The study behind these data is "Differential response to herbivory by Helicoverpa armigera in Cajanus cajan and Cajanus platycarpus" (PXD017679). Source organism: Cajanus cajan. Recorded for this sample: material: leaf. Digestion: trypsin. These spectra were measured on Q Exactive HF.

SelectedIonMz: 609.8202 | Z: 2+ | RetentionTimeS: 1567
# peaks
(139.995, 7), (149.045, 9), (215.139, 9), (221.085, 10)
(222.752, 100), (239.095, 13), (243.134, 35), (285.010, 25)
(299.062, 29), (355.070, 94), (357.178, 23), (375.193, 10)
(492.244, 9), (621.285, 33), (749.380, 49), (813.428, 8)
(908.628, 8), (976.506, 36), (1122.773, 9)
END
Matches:
#1 IENIKEETSR [confident, 99%]
Mods: none; Formula: C50H87N15O20; Calculated mass: 1217.6252 Da; Error: +0.5 ppm; Bonds covered: 5 of 9; Species: Cajanus cajan; Observed mass: 1217.626 Da
Peak assignments: 215.139 is a2; 243.134 is b2; 357.178 is b3; 375.193 is y6^2; 492.244 is y4; 621.285 is y5; 749.380 is y6; 976.506 is y8